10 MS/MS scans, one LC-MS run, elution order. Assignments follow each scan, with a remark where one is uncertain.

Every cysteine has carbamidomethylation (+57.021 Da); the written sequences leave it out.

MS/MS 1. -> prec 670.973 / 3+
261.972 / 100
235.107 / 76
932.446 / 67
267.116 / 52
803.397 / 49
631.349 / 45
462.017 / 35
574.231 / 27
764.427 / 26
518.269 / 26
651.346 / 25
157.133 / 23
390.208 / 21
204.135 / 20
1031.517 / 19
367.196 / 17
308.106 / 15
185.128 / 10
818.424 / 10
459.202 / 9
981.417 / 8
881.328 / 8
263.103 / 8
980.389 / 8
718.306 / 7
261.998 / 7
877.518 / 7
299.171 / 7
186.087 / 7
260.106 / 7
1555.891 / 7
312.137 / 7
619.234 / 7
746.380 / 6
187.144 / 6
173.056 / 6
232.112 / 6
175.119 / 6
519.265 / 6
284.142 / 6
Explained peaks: no ion series assigned
What it could be: unknown
Measured neutral mass: 2009.897 Da

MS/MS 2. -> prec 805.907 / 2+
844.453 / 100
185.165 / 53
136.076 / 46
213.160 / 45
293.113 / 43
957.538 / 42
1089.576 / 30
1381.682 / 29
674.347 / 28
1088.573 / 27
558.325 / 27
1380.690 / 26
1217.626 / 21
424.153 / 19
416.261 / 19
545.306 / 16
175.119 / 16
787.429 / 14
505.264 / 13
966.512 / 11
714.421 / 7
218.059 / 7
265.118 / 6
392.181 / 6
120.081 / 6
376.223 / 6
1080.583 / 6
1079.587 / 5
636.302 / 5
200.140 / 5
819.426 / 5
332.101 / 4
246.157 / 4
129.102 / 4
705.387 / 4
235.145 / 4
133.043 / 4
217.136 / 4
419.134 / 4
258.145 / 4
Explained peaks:
  558.325 y5
  705.387 y6 +F
  819.426 y7 +N
  966.512 y8 +F
  1079.587 y9 +I
  218.059 b2 +CG
  332.101 b3 +N
  419.134 b4 +S
  129.102 y1-H2O
  133.043 a1
  120.081 imm(F)
  1080.583 y9 13C
What it could be:
1) CGNSLIFNFPLNSK (0.90)
Calculated monoisotopic mass: 1609.7923 Da
Measured neutral mass: 1609.799 Da
Stretches of unproven order: C1-G2, P10-K14

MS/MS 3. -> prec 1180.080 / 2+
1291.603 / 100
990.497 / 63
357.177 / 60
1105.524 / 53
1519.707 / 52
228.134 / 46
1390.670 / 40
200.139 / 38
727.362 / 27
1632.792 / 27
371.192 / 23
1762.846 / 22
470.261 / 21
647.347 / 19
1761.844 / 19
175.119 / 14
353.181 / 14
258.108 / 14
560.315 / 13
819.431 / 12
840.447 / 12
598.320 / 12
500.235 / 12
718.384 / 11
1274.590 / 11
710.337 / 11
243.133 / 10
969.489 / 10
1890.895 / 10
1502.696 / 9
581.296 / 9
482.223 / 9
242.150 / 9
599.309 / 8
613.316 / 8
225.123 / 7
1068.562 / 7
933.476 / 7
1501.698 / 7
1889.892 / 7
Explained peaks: no ion series assigned
What it could be: not identified
Measured neutral mass: 2358.145 Da

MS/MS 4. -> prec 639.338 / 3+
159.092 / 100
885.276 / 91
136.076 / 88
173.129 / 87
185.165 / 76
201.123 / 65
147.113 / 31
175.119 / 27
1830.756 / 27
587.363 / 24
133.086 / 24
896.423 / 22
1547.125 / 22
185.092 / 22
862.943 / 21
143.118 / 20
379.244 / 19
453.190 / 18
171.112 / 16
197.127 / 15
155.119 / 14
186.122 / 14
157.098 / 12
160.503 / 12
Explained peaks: no ion series assigned
What it could be: none found
Measured neutral mass: 1914.992 Da

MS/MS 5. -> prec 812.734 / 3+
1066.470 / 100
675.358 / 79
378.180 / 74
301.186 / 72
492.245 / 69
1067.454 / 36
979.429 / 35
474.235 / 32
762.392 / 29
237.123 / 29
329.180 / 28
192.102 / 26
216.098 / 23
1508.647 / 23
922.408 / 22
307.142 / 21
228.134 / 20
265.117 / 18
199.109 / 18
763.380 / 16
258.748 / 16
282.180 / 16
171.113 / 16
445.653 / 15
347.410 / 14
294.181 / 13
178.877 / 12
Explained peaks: no ion series assigned
What it could be: unidentified
Measured neutral mass: 2435.180 Da

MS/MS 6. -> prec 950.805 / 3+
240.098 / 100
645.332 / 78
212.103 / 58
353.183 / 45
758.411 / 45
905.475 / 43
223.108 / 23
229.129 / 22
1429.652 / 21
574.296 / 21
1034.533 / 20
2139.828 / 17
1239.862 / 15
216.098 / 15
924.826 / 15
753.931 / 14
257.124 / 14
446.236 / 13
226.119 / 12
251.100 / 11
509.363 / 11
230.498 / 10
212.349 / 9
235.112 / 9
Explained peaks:
  446.236 y4
  574.296 y5 +Q
  645.332 y6 +A
  758.411 y7 +L
  905.475 y8 +F
  1034.533 y9 +E
What it could be:
1) (pyro)-QAWSQKEIQNKVDFMEFLAQNNAK (0.90)
Calculated monoisotopic mass: 2849.3807 Da
Measured neutral mass: 2849.393 Da
Stretches of unproven order: Q1-M15, N21-K24

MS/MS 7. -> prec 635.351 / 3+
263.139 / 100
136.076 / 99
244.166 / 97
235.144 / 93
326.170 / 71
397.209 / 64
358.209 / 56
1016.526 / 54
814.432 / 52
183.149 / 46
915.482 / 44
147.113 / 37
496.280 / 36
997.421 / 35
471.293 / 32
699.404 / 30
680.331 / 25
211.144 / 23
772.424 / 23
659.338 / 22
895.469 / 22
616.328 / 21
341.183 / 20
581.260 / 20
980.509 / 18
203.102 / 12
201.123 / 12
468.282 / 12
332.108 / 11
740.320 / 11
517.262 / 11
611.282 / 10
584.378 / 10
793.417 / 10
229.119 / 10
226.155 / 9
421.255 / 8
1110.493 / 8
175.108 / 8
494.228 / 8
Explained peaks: no ion series assigned
What it could be: none found
Measured neutral mass: 1903.031 Da

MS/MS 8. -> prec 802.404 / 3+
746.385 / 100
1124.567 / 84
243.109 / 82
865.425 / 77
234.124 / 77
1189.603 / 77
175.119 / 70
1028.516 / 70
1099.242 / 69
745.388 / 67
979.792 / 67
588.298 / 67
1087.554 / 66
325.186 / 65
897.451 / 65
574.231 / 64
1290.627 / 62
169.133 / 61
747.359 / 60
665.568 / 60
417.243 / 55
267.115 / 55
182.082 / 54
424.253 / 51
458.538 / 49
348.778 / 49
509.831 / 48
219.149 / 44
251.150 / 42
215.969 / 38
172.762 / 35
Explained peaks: no ion series assigned
What it could be: unidentified
Measured neutral mass: 2404.190 Da

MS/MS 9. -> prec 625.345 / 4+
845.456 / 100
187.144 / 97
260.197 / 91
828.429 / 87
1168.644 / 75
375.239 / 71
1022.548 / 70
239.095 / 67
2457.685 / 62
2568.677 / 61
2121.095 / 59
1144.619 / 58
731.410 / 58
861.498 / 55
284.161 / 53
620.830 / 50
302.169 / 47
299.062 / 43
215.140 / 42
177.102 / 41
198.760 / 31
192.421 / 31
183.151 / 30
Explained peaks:
  260.197 y2 +LK
  1168.644 y9
  375.239 b3 +KFV
  731.410 b6 +LEN
  845.456 b7 +N
  828.429 b7-NH3
  284.161 int(LST-H2O)
  302.169 int(LST)
What it could be:
1) KFVLENNLSTIAFKDELEFLK (0.90)
Calculated monoisotopic mass: 2497.3468 Da
Measured neutral mass: 2497.351 Da
Stretches of unproven order: K1-V3, L4-N6, L8-A12, F13-F19, L20-K21

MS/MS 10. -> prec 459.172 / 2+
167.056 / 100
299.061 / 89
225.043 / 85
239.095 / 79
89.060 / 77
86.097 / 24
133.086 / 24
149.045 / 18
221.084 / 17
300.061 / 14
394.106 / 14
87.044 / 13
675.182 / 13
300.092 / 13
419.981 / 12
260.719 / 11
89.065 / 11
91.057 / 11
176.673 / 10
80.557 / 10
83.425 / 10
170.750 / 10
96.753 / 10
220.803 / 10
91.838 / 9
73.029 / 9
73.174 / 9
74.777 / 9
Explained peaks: no ion series assigned
What it could be: unassigned
Measured neutral mass: 916.329 Da

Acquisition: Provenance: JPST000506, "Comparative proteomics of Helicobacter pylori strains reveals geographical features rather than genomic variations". Sample conditions: organism: Helicobacter pylori. The peptides result from digestion with trypsin.